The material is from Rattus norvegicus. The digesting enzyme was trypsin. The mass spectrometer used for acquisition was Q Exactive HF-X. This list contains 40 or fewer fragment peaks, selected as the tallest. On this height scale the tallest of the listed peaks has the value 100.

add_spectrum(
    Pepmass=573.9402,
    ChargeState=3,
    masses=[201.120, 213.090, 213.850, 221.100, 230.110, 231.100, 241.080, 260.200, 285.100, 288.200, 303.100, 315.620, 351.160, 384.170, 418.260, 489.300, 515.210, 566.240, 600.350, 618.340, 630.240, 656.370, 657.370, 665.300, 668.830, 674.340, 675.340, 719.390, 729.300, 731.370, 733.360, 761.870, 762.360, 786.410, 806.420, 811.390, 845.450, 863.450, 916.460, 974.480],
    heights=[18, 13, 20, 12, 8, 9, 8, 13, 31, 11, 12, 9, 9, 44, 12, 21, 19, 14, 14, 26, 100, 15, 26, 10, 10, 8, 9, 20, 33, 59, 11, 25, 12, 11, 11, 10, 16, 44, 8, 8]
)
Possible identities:
- M[+15.9949]HVMDVQGSTEASAIK (confidence 99%)
PTMs: oxidation on M1 | Calculated mass: 1718.7968 Da | Error: +1.2 ppm | Intensity explained: 62% | Cleavages seen: 12 of 15 | Protein: Protein disulfide-isomerase A4 (Pdia4, P38659) | Position in protein: 369-384 | Species: Rattus norvegicus | Neutral mass: 1718.799 Da | Order taken from the database: M1-H2, S13-A14, I15-K16
Annotation:
m/z 201.12: y4-NH3(2+)
m/z 221.10: b2-CH4SO
m/z 230.11: int(ASA)
m/z 260.20: y2
m/z 285.10: b2
m/z 315.62: b5(2+)
m/z 384.17: b3
m/z 418.26: y4
m/z 489.30: y5
m/z 515.21: b4
m/z 566.24: b5-CH4SO
m/z 618.34: y6
m/z 630.24: b5
m/z 665.30: b6-CH4SO
m/z 668.83: y13(2+)
m/z 719.39: y7
m/z 729.30: b6
m/z 806.42: y8
m/z 845.45: y9-H2O
m/z 863.45: y9
m/z 974.48: y10-NH3